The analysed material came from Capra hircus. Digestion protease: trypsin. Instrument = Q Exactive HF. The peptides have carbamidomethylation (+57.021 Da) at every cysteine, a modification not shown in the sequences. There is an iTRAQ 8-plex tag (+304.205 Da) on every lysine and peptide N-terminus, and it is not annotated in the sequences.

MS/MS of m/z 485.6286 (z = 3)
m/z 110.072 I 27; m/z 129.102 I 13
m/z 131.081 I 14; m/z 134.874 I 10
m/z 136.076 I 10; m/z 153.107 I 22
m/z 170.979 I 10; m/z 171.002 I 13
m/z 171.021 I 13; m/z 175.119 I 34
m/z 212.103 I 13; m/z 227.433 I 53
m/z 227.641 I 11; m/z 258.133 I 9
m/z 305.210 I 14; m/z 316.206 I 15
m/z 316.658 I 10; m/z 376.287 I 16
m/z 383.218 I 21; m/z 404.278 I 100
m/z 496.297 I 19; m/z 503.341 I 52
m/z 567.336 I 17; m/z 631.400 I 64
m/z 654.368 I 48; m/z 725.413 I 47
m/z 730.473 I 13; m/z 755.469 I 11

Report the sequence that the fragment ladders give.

At charge 3+, a precursor m/z of 485.6286 gives a neutral mass of 1453.864 Da.

Starting from water plus a proton (19.018), the y series reads from the C-terminus:
y1 175.119: +156.101 = R
y3 383.218: +208.099 = a gap, perhaps A + H
y4 496.297: +113.079 = L/I
y5 567.336: +71.039 = A
y6 654.368: +87.032 = S
y7 725.413: +71.045 = A
Last y ion to whole peptide (MH+): 729.46 = a gap (residues unknown)

With a proton (1.007) as the starting point, the b ladder from the N-terminus reads:
b1 404.278: +403.271 = V with the terminal +304.21
b2 503.341: +99.063 = V
b 631.400: +128.059 = a gap, perhaps Q, or A + G
b 730.473: +99.073 = V

That gives VV<gap 128.059>VASAL<gap 208.099>R; these steps do not settle the rest. L stands for leucine or isoleucine, which have the same mass.

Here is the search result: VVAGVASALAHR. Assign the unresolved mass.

The gap of 128.059 is AG, calculated 128.059.
The gap of 208.099 is AH, calculated 208.096.
The peptide's calculated mass is 1453.867 Da.

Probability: 99%
What each peak is:
175.12: y1
383.22: y3
496.30: y4
567.34: y5
654.37: y6
725.41: y7
404.28: b1
503.34: b2
631.40: b4
730.47: b5
376.29: a1
110.07: H immonium
305.21: whole tag